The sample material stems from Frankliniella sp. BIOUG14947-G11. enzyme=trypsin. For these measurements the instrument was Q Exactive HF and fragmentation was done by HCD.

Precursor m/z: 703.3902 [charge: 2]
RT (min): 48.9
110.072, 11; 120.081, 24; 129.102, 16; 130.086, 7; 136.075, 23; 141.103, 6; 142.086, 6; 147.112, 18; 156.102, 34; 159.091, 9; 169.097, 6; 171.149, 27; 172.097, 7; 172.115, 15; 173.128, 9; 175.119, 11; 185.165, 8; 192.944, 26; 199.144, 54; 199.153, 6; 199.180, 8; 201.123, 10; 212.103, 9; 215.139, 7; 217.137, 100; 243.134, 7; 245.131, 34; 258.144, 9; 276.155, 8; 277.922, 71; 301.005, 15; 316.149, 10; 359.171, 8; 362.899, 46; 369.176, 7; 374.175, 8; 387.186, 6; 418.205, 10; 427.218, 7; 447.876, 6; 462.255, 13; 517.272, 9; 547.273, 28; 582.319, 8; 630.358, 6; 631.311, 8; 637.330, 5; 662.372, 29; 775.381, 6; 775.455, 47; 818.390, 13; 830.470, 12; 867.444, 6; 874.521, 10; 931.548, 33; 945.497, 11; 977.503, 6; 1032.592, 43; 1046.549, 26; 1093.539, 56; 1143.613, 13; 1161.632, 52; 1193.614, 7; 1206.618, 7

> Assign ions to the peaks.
[(147.112, "y1 +K"), (462.255, "y3 +K[Lactyl]D"), (662.372, "y5 +SL"), (775.455, "y6 +I"), (874.521, "y7 +V"), (931.548, "y8 +G"), (1032.592, "y9 +T"), (1161.632, "y10 +E"), (245.131, "b2 +MI"), (374.175, "b3 +E"), (631.311, "b6 +TGV"), (129.102, "y1-H2O"), (130.086, "y1-NH3"), (217.137, "a2"), (258.144, "int(TGV)"), (387.186, "int(ETGV)")]

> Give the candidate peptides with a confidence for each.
{"MIETGVISLK[Lactyl]DK": "90%"}

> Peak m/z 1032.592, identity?
m/z: 1032.592 | Ion: y9 | Description: the last 9 residues (TGVISLKDK), charge 1+

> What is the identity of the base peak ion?
It is a2 at m/z 217.137: the first 2 residues (MI), charge 1+, minus CO.

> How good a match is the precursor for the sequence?
We calculate m/z 703.3840, so the error is +8.8 ppm.

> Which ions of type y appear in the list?
y1, y3, y5, y6, y7, y8, y9 and y10.